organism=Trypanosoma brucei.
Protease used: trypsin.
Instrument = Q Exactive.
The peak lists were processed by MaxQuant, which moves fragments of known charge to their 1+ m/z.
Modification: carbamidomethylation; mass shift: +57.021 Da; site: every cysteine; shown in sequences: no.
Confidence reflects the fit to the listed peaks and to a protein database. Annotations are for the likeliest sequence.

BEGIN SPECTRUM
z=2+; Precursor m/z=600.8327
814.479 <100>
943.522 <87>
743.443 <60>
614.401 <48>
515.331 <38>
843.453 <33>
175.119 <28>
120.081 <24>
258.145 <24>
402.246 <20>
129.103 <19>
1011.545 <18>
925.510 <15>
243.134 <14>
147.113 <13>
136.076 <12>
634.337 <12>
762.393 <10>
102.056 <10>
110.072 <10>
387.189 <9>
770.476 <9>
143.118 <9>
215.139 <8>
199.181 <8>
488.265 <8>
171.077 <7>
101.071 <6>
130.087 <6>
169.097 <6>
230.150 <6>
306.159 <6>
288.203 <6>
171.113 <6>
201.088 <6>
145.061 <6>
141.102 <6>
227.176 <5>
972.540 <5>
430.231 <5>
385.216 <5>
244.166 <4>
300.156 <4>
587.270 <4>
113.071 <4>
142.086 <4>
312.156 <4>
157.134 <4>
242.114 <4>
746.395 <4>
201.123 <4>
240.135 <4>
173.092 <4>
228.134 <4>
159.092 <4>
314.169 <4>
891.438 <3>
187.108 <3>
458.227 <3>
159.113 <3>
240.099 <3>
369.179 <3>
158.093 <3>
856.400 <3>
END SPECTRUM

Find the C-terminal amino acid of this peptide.
Arginine [R].

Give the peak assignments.
175.12: y1 +R
288.20: y2 +L
402.25: y3 +N
515.33: y4 +I
614.40: y5 +V
743.44: y6 +E
814.48: y7 +A
943.52: y8 +E
145.06: b2 +SG
258.15: b3 +I
387.19: b4 +E
458.23: b5 +A
587.27: b6 +E
158.09: y1-NH3
385.22: y3-NH3
925.51: y8-H2O
240.14: b3-H2O
369.18: b4-H2O
230.15: a3
430.23: a5
143.12: GI-CO internal
171.11: GI internal
173.09: EA-CO internal
201.09: EA internal
215.14: IE-CO internal
228.13: IN internal
243.13: IE internal
300.16: GIE internal
314.17: IEA internal
102.06: Imm-E

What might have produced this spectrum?
SGIEAEVINLR
Confidence: near certain, 99%

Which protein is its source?
Pyruvate dehydrogenase E1 component subunit beta (Tb03.30P12.440, Q57ZD2), residues 249 to 259.